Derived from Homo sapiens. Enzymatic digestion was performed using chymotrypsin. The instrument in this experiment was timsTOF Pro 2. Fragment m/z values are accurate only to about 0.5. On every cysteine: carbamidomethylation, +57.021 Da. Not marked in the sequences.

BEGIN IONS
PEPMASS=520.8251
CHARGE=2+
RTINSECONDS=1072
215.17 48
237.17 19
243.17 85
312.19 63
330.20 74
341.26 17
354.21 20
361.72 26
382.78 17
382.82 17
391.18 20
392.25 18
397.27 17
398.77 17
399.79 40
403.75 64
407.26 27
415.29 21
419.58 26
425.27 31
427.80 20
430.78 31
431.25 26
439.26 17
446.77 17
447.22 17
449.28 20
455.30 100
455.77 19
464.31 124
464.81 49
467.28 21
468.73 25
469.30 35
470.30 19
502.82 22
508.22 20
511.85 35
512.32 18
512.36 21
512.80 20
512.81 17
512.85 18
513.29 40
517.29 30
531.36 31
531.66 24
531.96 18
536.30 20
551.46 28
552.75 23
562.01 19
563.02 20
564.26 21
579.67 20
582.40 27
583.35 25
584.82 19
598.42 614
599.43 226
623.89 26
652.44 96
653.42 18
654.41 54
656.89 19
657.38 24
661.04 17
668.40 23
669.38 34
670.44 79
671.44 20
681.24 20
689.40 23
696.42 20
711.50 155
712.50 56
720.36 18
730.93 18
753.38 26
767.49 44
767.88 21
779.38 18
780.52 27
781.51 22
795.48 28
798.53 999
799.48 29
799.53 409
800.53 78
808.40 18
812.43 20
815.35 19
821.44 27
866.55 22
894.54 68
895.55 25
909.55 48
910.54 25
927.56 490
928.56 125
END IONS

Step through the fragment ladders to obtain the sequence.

Precursor: m/z 520.8251; charge: 2+; neutral mass: 1039.636 Da.

y series, C-terminal residue first, counted from water plus a proton (19.018):
y(n) 598.42: +579.40 = unidentified residues
y(n) 711.50: +113.08 = L/I
y(n) 798.53: +87.03 = S
y(n) 927.56: +129.03 = E
Subtract the last y ion from the whole peptide (MH+): 113.08 = L/I

b ladder, read from the N-terminal end, beginning with a proton (1.007):
b2 243.17: +242.16 = maybe E + L/I, or K/Q + N; order not shown
b3 330.20: +87.03 = S
b(n) 795.48: +465.28 = unidentified residues
b(n) 894.54: +99.06 = V
Subtract the last b ion from the whole peptide (MH+, less water): 128.09 = K/Q

Given the precursor mass, the b ion at 795.48 and the y ion at 598.42 break bonds that are 352.25 apart: unidentified residues

Combined: LESL[352.25 Da]V(K/Q). These steps give only the mass of each gap. Each L may be isoleucine.

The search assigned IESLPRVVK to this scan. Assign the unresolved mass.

Gap 352.25 -> PRV (352.222)
Calculated mass 1039.639 Da; observed 1039.636 Da.

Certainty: high, 99%
Ion assignments: 798.53 y(7) | 598.42 y(5) | 927.56 y(8) | 599.43 y(5) isotope | 711.50 y(6) | 928.56 y(8) isotope | 464.31 y(8) 2+ | 455.30 y(8)-H2O 2+ | 243.17 b(2) | 330.20 b(3) | 894.54 b(8) | 312.19 b(3)-H2O | 712.50 y(6) isotope | 215.17 a(2) | 909.55 y(8)-H2O | 767.49 a(7) | 425.27 b(4)-H2O | 799.48 y(7) isotope | 795.48 b(7) | 780.52 y(7)-H2O | 895.55 b(8) isotope | 668.40 a(6) | 866.55 a(8) | 415.29 a(4)